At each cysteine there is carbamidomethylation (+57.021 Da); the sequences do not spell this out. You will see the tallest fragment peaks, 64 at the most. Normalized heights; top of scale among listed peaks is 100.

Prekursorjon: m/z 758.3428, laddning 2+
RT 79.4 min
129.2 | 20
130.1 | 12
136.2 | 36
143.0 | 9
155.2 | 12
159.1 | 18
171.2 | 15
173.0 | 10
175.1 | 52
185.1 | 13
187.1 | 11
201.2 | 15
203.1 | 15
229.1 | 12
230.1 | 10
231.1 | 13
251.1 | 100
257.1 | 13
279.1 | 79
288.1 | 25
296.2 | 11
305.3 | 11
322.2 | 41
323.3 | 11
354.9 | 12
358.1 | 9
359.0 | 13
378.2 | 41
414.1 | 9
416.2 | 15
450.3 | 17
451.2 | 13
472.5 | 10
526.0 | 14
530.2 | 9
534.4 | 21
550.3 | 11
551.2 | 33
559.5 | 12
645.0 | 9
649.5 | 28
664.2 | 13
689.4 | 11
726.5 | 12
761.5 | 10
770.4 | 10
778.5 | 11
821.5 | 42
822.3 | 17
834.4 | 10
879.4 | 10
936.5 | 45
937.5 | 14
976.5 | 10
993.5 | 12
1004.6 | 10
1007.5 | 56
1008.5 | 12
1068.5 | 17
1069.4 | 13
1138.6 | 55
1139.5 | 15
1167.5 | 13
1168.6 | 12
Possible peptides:
1. DYVMADGDVVEFR	0.99
Calculated mass: 1514.6711 Da
Precursor error: -0.1 ppm
Protein match: Ribosome-binding ATPase YchF (ychF, A0R2T0)
Organism: Mycolicibacterium smegmatis
Neutral mass: 1514.671 Da
Peak assignments: 251.1 = a_2, 279.1 = b_2, 1007.5 = y_9, 1138.6 = y_10, 175.1 = y_1, 936.5 = y_8, 821.5 = y_7, 378.2 = b_3, 322.2 = y_2, 136.2 = imm Y, 649.5 = y_5, 1139.5 = y_10 iso1, 937.5 = y_8 iso1, 451.2 = y_3, 1008.5 = y_9 iso1, 550.3 = y_4

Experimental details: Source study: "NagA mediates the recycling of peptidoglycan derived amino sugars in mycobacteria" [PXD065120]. The sample was taken from Mycolicibacterium smegmatis. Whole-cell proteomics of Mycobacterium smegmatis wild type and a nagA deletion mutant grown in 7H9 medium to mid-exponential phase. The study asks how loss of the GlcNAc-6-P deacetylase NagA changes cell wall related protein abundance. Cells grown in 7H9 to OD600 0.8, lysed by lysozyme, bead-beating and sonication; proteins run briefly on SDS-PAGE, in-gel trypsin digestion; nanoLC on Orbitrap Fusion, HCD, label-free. Sample conditions: material: whole cells; medium: Middlebrook 7H9; time: mid-exponential phase (OD600 0.8); genotype: wild type. The digest was prepared with trypsin. Acquisition was done on Orbitrap Fusion. Fragments were measured at unit resolution, so match them within 0.5 m/z.